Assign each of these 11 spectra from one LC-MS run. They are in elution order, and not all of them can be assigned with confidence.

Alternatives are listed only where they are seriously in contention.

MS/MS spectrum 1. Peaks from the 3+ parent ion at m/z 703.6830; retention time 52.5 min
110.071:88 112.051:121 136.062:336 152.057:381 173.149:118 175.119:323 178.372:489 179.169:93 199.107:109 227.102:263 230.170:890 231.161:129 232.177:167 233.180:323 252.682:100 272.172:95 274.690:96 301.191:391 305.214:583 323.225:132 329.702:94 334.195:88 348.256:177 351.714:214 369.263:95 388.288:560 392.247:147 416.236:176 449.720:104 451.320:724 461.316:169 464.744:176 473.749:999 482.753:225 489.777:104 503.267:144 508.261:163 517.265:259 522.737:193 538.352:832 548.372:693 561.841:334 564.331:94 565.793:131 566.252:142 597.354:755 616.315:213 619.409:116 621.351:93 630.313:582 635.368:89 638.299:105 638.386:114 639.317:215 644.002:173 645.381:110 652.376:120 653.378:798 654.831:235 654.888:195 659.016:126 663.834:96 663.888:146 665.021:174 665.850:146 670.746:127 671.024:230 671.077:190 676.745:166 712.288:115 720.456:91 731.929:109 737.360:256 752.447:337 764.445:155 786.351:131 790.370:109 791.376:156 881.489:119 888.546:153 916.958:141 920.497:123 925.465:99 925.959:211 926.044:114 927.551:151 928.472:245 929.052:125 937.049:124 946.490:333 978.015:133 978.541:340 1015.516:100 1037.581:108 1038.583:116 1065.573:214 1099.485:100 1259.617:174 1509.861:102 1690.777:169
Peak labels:
  451.320 y1 +K(+304.21)
  538.352 y2 +S
  653.378 y3 +D
  752.447 y4 +V
  881.489 y5 +E
  978.541 y6 +P
  489.777 y6(2+)
  1065.573 y7 +S
  461.316 b1 +(+304.21)-R
  231.161 b1(2+)
  522.737 b6(2+)
  566.252 b7(2+) +S
  786.351 b11(2+)
  635.368 y3-H2O
  301.191 b3-H3PO4(2+)
  351.714 b4-H3PO4(2+)
  416.236 b5-H3PO4(2+)
  946.490 b6-H3PO4
  473.749 b6-H3PO4(2+)
  517.265 b7-H3PO4(2+)
  565.793 b8-H3PO4(2+)
  1259.617 b9-H3PO4
  630.313 b9-H3PO4(2+)
  737.360 b11-H3PO4(2+)
  671.024 precursor-H3PO4(3+)
  305.214 intact tag
Assignment: (+304.21)-RAS(+79.97)TEDSPEVDSK(+304.21) (0.95)
Explained intensity: 38%; Bonds covered: 8 of 12; Source protein: Transient receptor potential cation channel subfamily M member 7 (Trpm7, Q923J1)

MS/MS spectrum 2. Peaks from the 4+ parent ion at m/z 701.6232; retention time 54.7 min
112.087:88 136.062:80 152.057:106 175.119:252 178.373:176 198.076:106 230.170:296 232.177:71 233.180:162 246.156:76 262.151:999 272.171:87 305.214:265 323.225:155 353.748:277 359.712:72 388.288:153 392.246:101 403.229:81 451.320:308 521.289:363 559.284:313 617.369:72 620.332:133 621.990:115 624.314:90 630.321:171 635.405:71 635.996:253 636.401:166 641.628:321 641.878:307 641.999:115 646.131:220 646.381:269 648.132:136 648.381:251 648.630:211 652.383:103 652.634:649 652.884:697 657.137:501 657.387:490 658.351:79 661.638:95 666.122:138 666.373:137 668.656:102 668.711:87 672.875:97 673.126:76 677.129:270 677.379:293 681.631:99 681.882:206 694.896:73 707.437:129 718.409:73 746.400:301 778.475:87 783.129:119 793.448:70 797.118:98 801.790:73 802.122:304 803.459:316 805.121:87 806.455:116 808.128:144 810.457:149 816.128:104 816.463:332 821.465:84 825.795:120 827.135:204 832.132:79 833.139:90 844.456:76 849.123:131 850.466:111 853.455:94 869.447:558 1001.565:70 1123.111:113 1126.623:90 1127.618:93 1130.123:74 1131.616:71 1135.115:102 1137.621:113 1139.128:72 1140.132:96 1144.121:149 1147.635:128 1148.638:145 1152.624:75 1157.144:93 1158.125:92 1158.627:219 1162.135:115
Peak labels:
  175.119 y1 +R
  262.151 y2 +S
  559.284 y5 +PAE
  658.351 y6 +V
  869.447 y8 +PN
  694.896 y10(2+) +SK(+304.21)
  392.246 b1 +(+304.21)-S
  617.369 b3-H3PO4
  718.409 b4-H3PO4
  359.712 b4-H3PO4(2+)
  677.129 precursor-H3PO4(4+)
  112.087 R-NH3 immonium
  305.214 intact tag
  677.379 precursor-H3PO4(4+) isotope
Assignment: (+304.21)-SRS(+79.97)TS(+79.97)K(+304.21)SK(+304.21)PNVPAESR (0.40); alternatively (+304.21)-SRS(+79.97)TSK(+304.21)S(+79.97)K(+304.21)PNVPAESR (0.25); alternatively (+304.21)-SRST(+79.97)S(+79.97)K(+304.21)SK(+304.21)PNVPAESR (0.10); alternatively (+304.21)-SRST(+79.97)SK(+304.21)S(+79.97)K(+304.21)PNVPAESR (0.05); alternatively something unlisted (0.20)
The doubt is over which residue is modified.
Source protein: Serine/arginine-rich splicing factor 4 (Srsf4, Q8VE97)

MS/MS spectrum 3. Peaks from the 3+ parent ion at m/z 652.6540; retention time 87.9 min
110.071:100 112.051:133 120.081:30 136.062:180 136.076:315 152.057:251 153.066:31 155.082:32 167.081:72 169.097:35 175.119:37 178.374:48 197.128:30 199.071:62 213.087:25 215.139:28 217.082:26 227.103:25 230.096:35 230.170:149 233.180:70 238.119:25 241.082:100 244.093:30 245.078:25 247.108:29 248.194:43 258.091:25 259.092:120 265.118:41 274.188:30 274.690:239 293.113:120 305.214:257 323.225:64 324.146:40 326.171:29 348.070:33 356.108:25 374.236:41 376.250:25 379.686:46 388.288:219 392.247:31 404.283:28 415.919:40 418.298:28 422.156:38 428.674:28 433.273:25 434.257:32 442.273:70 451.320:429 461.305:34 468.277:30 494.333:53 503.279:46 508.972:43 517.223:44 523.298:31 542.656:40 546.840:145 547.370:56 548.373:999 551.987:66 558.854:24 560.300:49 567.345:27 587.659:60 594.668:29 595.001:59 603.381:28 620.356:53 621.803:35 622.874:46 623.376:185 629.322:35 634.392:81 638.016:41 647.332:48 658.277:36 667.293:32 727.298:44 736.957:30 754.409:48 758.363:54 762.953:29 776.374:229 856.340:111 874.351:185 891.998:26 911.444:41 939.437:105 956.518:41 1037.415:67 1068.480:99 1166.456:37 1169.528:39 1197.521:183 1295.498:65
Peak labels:
  451.320 y1 +K(+304.21)
  548.373 y2 +P
  274.690 y2(2+)
  658.277 b3 +(+304.21)-S(+79.97)EG
  874.351 b5 +SE
  1037.415 b6 +Y
  1166.456 b7 +E
  1295.498 b8 +E
  503.279 b2-H3PO4
  560.300 b3-H3PO4
  647.332 b4-H3PO4
  727.298 b4-H2O
  776.374 b5-H3PO4
  856.340 b5-H2O
  939.437 b6-H3PO4
  1068.480 b7-H3PO4
  1197.521 b8-H3PO4
  199.071 int. SE-H2O
  217.082 int. SE
  241.082 int. EE-H2O
  259.092 int. EE
  265.118 int. EY-CO
  293.113 int. EY
  422.156 int. EYE
  136.076 Y immonium
  305.214 intact tag
Assignment: (+304.21)-S(+79.97)EGSEYEEIPK(+304.21) (0.50); alternatively (+304.21)-S(+79.97)EGSEYEELPK(+304.21) (0.50)
I/L variants: identical fragment masses.

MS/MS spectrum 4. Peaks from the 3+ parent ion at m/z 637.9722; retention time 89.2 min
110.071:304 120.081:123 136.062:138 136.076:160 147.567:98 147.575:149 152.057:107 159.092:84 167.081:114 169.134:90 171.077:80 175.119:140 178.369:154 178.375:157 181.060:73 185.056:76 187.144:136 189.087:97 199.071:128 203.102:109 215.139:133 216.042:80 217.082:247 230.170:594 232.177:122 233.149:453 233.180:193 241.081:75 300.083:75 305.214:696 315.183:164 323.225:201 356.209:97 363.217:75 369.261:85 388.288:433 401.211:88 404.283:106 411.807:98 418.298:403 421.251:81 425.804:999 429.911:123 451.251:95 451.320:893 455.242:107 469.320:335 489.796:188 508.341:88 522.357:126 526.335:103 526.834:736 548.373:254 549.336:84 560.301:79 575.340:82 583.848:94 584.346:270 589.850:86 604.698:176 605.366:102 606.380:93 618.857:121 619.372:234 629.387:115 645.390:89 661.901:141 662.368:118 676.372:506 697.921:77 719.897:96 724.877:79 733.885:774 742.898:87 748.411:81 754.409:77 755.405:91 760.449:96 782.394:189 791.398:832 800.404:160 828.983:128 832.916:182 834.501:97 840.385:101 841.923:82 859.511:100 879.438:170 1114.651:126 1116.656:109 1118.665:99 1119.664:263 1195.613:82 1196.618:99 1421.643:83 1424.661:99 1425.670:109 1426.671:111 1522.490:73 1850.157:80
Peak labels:
  233.149 y2 +TL
  418.298 b1 +(+304.21)-L
  425.804 b2(2+) +K(+304.21)
  469.320 b3(2+) +S
  526.834 b4(2+) +D
  584.346 b5(2+) +D
  840.385 b9(2+)
  215.139 y2-H2O
  575.340 b5-H2O(2+)
  618.857 b6-H3PO4(2+)
  676.372 b7-H3PO4(2+)
  733.885 b8-H3PO4(2+)
  791.398 b9-H3PO4(2+)
  841.923 b10-H3PO4(2+)
  305.214 intact tag
Assignment: (+304.21)-LK(+304.21)SDDS(+79.97)DDDTL (0.99)
Explained intensity: 36%; Bonds covered: 6 of 10; Source protein: UDP-sugar transporter protein SLC35A5 (Slc35a5, Q921R7)

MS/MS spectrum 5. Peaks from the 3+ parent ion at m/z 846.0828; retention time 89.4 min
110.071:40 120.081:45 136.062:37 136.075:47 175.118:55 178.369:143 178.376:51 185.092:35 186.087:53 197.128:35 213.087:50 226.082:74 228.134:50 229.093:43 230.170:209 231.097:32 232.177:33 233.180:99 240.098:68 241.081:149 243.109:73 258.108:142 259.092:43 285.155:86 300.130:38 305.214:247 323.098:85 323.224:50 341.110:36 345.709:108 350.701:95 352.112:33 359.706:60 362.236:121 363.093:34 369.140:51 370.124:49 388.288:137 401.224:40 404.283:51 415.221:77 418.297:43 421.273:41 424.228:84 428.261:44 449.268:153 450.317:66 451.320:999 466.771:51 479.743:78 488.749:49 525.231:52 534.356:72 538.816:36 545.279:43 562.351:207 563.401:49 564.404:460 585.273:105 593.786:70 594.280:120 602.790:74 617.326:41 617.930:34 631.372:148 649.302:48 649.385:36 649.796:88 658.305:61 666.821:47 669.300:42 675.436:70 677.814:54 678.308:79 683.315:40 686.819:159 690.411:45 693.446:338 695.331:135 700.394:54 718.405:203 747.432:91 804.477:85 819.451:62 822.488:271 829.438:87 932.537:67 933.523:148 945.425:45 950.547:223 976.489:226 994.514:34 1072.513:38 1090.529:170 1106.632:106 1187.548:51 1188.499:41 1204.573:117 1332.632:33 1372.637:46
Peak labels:
  451.320 y1 +K(+304.21)
  564.404 y2 +L
  693.446 y3 +E
  822.488 y4 +E
  950.547 y5 +Q
  1106.632 y7 +GV
  362.236 b1 +(+304.21)-G
  449.268 b2 +S
  562.351 b3 +L
  649.385 b4 +S
  945.425 b6 +S(+79.97)E
  1188.499 b8 +EN
  675.436 y3-H2O
  804.477 y4-H2O
  932.537 y5-H2O
  933.523 y5-NH3
  466.771 y5-H2O(2+)
  631.372 b4-H2O
  718.405 b5-H3PO4
  976.489 b7-H3PO4
  1090.529 b8-H3PO4
  1204.573 b9-H3PO4
  1332.632 b10-H3PO4
  421.273 a2
  534.356 a3
  186.087 int. QG
  228.134 int. VQ
  229.093 int. NN
  231.097 int. EE-CO
  240.098 int. QE-H2O
  241.081 int. EE-H2O
  243.109 int. NQ
  258.108 int. QE
  259.092 int. EE
  285.155 int. QGV
  300.130 int. NQG
  305.214 intact tag
Assignment: (+304.21)-GSLSS(+79.97)EENNQGVQEELK(+304.21) (0.85); alternatively (+304.21)-GSLS(+79.97)SEENNQGVQEELK(+304.21) (0.15)
The doubt is over which residue is modified.
Explained intensity: 57%; Bonds covered: 12 of 16; Source protein: Rab effector MyRIP (Myrip, Q8K3I4)

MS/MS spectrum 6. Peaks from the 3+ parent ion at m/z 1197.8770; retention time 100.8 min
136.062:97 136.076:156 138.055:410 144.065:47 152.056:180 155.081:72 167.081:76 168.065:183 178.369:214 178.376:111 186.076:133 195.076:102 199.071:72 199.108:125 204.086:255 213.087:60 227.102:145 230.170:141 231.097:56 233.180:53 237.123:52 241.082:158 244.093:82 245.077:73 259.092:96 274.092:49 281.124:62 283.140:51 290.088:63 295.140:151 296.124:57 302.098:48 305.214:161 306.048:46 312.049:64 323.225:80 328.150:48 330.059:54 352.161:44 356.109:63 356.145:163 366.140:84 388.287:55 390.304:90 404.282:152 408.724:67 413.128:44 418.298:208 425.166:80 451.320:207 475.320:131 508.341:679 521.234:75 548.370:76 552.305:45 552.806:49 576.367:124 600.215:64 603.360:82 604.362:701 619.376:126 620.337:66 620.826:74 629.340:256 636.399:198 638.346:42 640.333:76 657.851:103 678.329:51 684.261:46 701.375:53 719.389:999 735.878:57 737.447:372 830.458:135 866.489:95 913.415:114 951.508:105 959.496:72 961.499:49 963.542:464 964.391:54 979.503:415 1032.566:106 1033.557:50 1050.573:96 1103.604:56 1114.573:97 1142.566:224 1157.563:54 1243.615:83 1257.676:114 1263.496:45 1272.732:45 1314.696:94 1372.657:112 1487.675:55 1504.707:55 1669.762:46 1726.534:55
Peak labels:
  451.320 y1 +K(+304.21)
  508.341 y2 +G
  636.399 y3 +Q
  737.447 y4 +T
  866.489 y5 +E
  963.542 y6 +P
  678.329 y10(2+)
  418.298 b1 +(+304.21)-L
  475.320 b2 +G
  604.362 b3 +E
  719.389 b4 +D
  979.503 b6 +PY
  1142.566 b7 +Y
  1243.615 b8 +T
  1372.657 b9 +E
  619.376 y3-NH3
  1032.566 y7-H3PO4
  1103.604 y8-H3PO4
  552.305 y8-H3PO4(2+)
  1257.676 y10-H3PO4
  629.340 y10-H3PO4(2+)
  1314.696 y11-H3PO4
  657.851 y11-H3PO4(2+)
  701.375 b4-H2O
  961.499 b6-H2O
  390.304 a1
  576.367 a3
  951.508 a6
  1114.573 a7
  155.081 int. GP
  199.108 int. PE-CO
  213.087 int. DP
  227.102 int. PE
  231.097 int. TE
  244.093 int. EN
  245.077 int. ED
  283.140 int. GPGA
  302.098 int. GED
  328.150 int. PET
  136.076 Y immonium
  305.214 intact tag
  552.806 y8-H3PO4(2+) isotope
Assignment: (+304.21)-LGEDPYYTENGGGQGYSSGPGAS(+79.97)PETQGK(+304.21) (0.90)
Explained intensity: 59%; Bonds covered: 15 of 28; Source protein: Hematopoietic progenitor cell antigen CD34 (Cd34, Q64314)

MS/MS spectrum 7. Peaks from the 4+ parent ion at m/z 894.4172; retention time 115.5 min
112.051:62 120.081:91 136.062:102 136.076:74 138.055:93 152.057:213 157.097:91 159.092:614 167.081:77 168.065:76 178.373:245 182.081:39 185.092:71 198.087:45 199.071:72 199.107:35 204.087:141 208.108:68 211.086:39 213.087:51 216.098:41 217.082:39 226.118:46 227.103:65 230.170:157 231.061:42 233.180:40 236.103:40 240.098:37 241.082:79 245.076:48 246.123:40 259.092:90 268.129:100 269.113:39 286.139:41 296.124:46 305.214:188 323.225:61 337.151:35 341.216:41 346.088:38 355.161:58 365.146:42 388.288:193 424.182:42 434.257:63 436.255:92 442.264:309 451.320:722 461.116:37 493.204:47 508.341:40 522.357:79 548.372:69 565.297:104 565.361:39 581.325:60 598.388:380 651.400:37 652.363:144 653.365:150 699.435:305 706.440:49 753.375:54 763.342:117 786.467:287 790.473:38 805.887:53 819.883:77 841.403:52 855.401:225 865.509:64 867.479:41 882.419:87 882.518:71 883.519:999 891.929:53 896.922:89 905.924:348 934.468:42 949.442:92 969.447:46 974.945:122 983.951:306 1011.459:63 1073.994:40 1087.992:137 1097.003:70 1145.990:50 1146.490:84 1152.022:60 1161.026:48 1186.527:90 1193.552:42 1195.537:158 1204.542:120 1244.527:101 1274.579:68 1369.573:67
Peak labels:
  451.320 y1 +K(+304.21)
  598.388 y2 +F
  699.435 y3 +T
  786.467 y4 +S
  883.519 y5 +P
  442.264 y5(2+)
  436.255 b1 +(+304.21)-M
  565.297 b2 +E
  753.375 b4 +ST
  882.419 b5 +E
  1011.459 b6 +E
  1369.573 b9 +NED
  763.342 b10(2+) +R
  819.883 b11(2+) +L
  855.401 b12(2+) +A
  905.924 b13(2+) +T
  949.442 b14(2+) +S
  1145.990 b17(2+) +S(+79.97)PE
  341.216 y3-H2O(2+)
  865.509 y5-H2O
  896.922 b13-H2O(2+)
  983.951 b15-H3PO4(2+)
  1097.003 b17-H3PO4(2+)
  1161.026 b18-H3PO4(2+)
  1204.542 b19-H3PO4(2+)
  1244.527 b19-H2O(2+)
  157.097 int. PS-CO
  167.081 int. PS-H2O
  185.092 int. PS
  198.087 int. QS-H2O
  199.071 int. ES-H2O
  199.107 int. PE-CO
  216.098 int. QS
  217.082 int. ES
  227.103 int. PE
  241.082 int. EE-H2O
  245.076 int. ED
  259.092 int. EE
  268.129 int. PST-H2O
  286.139 int. PST
  337.151 int. PEQ-H2O
  355.161 int. PEQ
  120.081 F immonium
  159.092 W immonium
  305.214 intact tag
  1146.490 b17(2+) isotope
Assignment: (+304.21)-MESTEENEDRLATSS(+79.97)PEQSWPSTFK(+304.21) (0.95)
Explained intensity: 64%; Bonds covered: 17 of 24; Source protein: Protein PML (Pml, Q60953)

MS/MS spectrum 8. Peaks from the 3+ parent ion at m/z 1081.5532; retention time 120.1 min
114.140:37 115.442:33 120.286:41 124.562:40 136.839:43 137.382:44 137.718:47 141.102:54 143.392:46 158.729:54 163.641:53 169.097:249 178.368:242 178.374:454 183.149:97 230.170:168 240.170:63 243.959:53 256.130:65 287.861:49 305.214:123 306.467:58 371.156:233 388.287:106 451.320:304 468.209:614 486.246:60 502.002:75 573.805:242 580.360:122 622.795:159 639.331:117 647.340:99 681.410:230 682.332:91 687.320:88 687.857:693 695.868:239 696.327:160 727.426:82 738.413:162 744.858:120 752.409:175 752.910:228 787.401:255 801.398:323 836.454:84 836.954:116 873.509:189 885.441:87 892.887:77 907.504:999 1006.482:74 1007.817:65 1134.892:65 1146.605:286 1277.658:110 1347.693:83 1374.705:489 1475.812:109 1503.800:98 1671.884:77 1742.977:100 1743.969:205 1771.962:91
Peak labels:
  451.320 y1 +K(+304.21)
  580.360 y2 +E
  681.410 y3 +T
  907.504 y5 +PE
  1277.658 y9
  639.331 y9(2+)
  1374.705 y10 +P
  687.857 y10(2+)
  486.246 b5(2+)
  622.795 b8(2+) +GTD
  696.327 b9(2+) +F
  744.858 b10(2+) +P
  801.398 b11(2+) +I
  885.441 b13(2+) +PA
  873.509 b5-H3PO4
  1146.605 b8-H3PO4
  573.805 b8-H3PO4(2+)
  647.340 b9-H3PO4(2+)
  687.320 b9-H2O(2+)
  695.868 b10-H3PO4(2+)
  1503.800 b11-H3PO4
  752.409 b11-H3PO4(2+)
  836.454 b13-H3PO4(2+)
  1347.693 b23-H3PO4(2+)
  141.102 int. PA-CO
  169.097 int. PA
  256.130 int. PGT
  371.156 int. PGTD
  468.209 int. PPGTD
  305.214 intact tag
  752.910 b11-H3PO4(2+) isotope
  836.954 b13-H3PO4(2+) isotope
Assignment: (+304.21)-LTRES(+79.97)GTDFPIPAVPPGTDPETEK(+304.21) (0.65); alternatively (+304.21)-LT(+79.97)RESGTDFPIPAVPPGTDPETEK(+304.21) (0.25); alternatively (+304.21)-LTRESGT(+79.97)DFPIPAVPPGTDPETEK(+304.21) (0.05)
The doubt is over which residue is modified.
Source protein: Septin-4 (Septin4, P28661)

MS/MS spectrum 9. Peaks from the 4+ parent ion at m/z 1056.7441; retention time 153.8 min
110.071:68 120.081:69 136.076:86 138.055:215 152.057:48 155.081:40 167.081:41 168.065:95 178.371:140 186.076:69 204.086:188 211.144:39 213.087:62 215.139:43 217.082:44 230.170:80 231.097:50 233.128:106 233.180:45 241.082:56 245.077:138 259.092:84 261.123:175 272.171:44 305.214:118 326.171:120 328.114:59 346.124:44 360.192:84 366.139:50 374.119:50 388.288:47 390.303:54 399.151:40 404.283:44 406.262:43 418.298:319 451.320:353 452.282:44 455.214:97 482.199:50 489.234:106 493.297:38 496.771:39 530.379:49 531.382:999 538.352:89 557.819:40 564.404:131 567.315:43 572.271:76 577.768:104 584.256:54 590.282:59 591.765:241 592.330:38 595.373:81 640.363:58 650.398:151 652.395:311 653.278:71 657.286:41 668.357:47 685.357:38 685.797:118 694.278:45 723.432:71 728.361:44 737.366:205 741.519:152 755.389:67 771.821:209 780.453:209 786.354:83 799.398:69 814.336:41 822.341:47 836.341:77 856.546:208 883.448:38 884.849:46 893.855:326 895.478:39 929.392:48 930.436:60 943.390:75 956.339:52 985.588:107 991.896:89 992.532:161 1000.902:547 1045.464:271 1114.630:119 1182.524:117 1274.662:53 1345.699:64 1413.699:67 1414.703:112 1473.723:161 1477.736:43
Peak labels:
  451.320 y1 +K(+304.21)
  538.352 y2 +S
  595.373 y3 +G
  652.395 y4 +G
  723.432 y5 +A
  780.453 y6 +G
  895.478 y7 +D
  992.532 y8 +P
  496.771 y8(2+)
  786.354 y15(2+)
  418.298 b1 +(+304.21)-L
  531.382 b2 +I
  741.519 b4 +PL
  856.546 b5 +D
  985.588 b6 +E
  1114.630 b7 +E
  1274.662 b8 +C(+57.02)
  1345.699 b9 +A
  1473.723 y15-H3PO4
  737.366 y15-H3PO4(2+)
  390.303 a1
  326.171 int. PLD
  328.114 int. DET-H2O
  346.124 int. DET
  360.192 int. PYV
  374.119 int. DEE
  455.214 int. PLDE
  489.234 int. PYVE
  584.256 int. PLDEE
  590.282 int. PYVET
  136.076 Y immonium
  305.214 intact tag
Assignment: (+304.21)-LIPLDEEC(+57.02)AMDETPYVETLEPGGSGGS(+79.97)PDGAGGSK(+304.21) (0.70); alternatively (+304.21)-LIPLDEEC(+57.02)AMDETPYVETLEPGGS(+79.97)GGSPDGAGGSK(+304.21) (0.30)
The doubt is over which residue is modified.
Source protein: Serine/threonine-protein phosphatase 1 regulatory subunit 10 (Ppp1r10, Q80W00)

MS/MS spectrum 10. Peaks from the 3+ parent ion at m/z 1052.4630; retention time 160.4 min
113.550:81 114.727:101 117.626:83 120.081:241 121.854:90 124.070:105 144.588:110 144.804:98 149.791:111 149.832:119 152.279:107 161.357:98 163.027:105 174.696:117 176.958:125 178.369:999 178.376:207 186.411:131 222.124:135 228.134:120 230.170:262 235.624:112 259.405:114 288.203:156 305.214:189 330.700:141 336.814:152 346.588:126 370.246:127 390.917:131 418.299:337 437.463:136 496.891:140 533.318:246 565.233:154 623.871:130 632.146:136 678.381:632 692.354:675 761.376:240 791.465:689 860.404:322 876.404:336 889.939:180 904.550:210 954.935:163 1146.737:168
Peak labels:
  288.203 y2 +LR
  692.354 y5 +PFC(+57.02)
  418.299 b1 +(+304.21)-L
  678.381 b3 +ME
  791.465 b4 +L
  904.550 b5 +L
  761.376 y6-H3PO4
  876.404 y7-H3PO4
  120.081 F immonium
  305.214 intact tag
Assignment: (+304.21)-LMELLNETS(+79.97)PSSQETHDS(+79.97)PFC(+57.02)LR (0.40); alternatively (+304.21)-LMELLNET(+79.97)SPSSQETHDS(+79.97)PFC(+57.02)LR (0.15); alternatively (+304.21)-LMELLNETSPSS(+79.97)QETHDS(+79.97)PFC(+57.02)LR (0.15); alternatively (+304.21)-LMELLNETSPS(+79.97)SQETHDS(+79.97)PFC(+57.02)LR (0.10); alternatively something unlisted (0.20)
The doubt is over which residue is modified.

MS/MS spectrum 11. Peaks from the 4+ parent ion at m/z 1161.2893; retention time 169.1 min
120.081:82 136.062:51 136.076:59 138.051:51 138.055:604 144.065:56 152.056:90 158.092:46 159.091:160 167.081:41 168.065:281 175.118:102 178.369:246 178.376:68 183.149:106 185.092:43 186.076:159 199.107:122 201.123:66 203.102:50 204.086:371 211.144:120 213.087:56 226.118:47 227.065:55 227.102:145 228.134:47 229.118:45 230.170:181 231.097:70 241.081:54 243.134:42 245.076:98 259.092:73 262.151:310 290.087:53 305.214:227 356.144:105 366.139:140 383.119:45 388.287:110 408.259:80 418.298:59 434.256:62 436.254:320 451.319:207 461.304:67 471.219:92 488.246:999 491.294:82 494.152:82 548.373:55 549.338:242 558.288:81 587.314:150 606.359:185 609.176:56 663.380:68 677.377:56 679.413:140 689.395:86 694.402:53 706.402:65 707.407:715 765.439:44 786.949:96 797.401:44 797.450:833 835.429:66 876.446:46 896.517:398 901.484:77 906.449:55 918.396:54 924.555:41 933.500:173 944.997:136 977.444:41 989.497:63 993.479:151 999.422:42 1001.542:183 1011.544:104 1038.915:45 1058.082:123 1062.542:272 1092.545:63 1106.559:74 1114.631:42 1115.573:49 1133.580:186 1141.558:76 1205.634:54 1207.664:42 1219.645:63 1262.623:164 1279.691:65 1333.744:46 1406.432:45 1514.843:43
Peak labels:
  175.118 y1 +R
  262.151 y2 +S
  488.246 y4 +PE
  587.314 y5 +V
  797.450 y7 +PL
  896.517 y8 +V
  1011.544 y9 +D
  786.949 y11(2+) +K(+304.21)E
  901.484 y13(2+) +ND
  944.997 y14(2+) +S
  1001.542 y15(2+) +L
  1058.082 y16(2+) +L
  1114.631 y17(2+) +L
  1207.664 y18(2+) +W
  1279.691 y20(2+) +GS
  436.254 b1 +(+304.21)-M
  549.338 b2 +L
  606.359 b3 +G
  707.407 b4 +T
  933.500 b6 +PE
  1062.542 b7 +E
  1133.580 b8 +A
  1262.623 b9 +E
  158.092 y1-NH3
  471.219 y4-NH3
  689.395 b4-H2O
  1115.573 b8-H2O
  408.259 a1
  679.413 a4
  183.149 int. PL-CO
  199.107 int. TP
  201.123 int. LS
  211.144 int. PL
  227.065 int. ED-H2O
  227.102 int. PE
  231.097 int. EE-CO
  241.081 int. EE-H2O
  245.076 int. ED
  259.092 int. EE
  356.144 int. PEE
  677.377 int. DK(+304.21)E
  159.091 W immonium
  305.214 intact tag
Assignment: (+304.21)-MLGTPEEAES(+79.97)S(+79.97)EDEDGSWLLLSNDK(+304.21)EDVPLVPESR (0.70); alternatively (+304.21)-MLGTPEEAESS(+79.97)EDEDGS(+79.97)WLLLSNDK(+304.21)EDVPLVPESR (0.15); alternatively (+304.21)-MLGTPEEAES(+79.97)SEDEDGS(+79.97)WLLLSNDK(+304.21)EDVPLVPESR (0.10)
The doubt is over which residue is modified.
Source protein: Rab-interacting lysosomal protein (Rilp, Q5ND29)

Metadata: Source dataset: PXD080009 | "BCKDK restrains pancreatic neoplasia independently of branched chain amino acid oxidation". Taxon: Mus musculus. Mouse pancreas tissue from a KRAS G12D PanIN model was analysed to study the role of BCKDK and BCKDH complex loss in pancreatic neoplasia. Phosphopeptides were enriched and quantified with TMT 16-plex labelling. Proteolytic enzyme: trypsin. Fragmentation: HCD; instrument: Orbitrap Fusion Lumos.